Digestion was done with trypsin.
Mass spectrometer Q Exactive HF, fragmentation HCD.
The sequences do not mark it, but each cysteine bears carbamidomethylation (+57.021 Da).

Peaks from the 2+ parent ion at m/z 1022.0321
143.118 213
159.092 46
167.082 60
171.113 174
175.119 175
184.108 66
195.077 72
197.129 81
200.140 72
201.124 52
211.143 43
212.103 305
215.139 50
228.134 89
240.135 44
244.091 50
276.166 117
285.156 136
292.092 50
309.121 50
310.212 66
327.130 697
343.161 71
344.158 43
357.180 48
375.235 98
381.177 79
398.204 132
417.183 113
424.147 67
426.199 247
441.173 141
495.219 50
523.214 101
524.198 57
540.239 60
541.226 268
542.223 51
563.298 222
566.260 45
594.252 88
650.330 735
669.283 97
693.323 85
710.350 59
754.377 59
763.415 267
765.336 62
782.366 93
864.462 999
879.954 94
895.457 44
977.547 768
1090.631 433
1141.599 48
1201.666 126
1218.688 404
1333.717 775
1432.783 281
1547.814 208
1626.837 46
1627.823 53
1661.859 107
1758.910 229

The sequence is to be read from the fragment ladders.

With m/z 1022.0321 and charge 2+, the precursor has a neutral mass of 2042.050 Da.

For the y series, read from the C-terminus and start from water plus a proton (19.018):
y1 175.119: +156.101 = R
y2 276.166: +101.047 = T
y3 375.235: +99.069 = V
y5 563.298: +188.063 = a mass that would fit G + M, or S + T
y6 650.330: +87.032 = S
y7 763.415: +113.085 = L/I
y8 864.462: +101.047 = T
y9 977.547: +113.085 = L/I
y10 1090.631: +113.084 = L/I
y11 1218.688: +128.057 = Q
y12 1333.717: +115.029 = D
y13 1432.783: +99.066 = V
y14 1547.814: +115.031 = D
y15 1661.859: +114.045 = N
y16 1758.910: +97.051 = P
Spacing between the final y ion and MH+: 284.15 = a mass that would fit F + H, or Q + R

b ladder (N-terminus first), start = proton (1.007):
b2 171.113: +170.106 = a mass that would fit A + V, or G + L/I
b3 285.156: +114.043 = N
b? 710.350: +425.194 = a gap (residues unknown)

Partial sequence: <gap 170.106>NPNDVDQLLTLS<gap 188.063>VTR. Leu and Ile weigh the same, so both are written L.

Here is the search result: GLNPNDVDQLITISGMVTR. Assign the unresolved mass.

Gap 170.106 -> GL (170.106)
Gap 188.063 -> GM (188.062)
Calculated mass 2042.047 Da; observed 2042.050 Da.

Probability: 0.99
Marked peaks: y8 at 864.462, y12 at 1333.717, y9 at 977.547, y6 at 650.330, int PND at 327.130, y10 at 1090.631, y11 at 1218.688, int NP at 212.103, y13 at 1432.783, int PNDVD at 541.226, y7 at 763.415, int PNDV at 426.199, y16 at 1758.910, y5 at 563.298, a2 at 143.118, y14 at 1547.814, y1 at 175.119, b2 at 171.113, int NPND at 441.173, b3 at 285.156, y11-NH3 at 1201.666, y2 at 276.166, y15 at 1661.859, y3 at 375.235, int PNDVDQ at 669.283, y16^2 at 879.954, int LN at 228.134, b6-NH3 at 594.252, b7-NH3 at 693.323, int IT-H2O at 197.129, int LN-CO at 200.140, int VDQ at 343.161, int NP-CO at 184.108, b7 at 710.350, int IS at 201.124, int IT at 215.139, int DQ at 244.091, int DQL at 357.180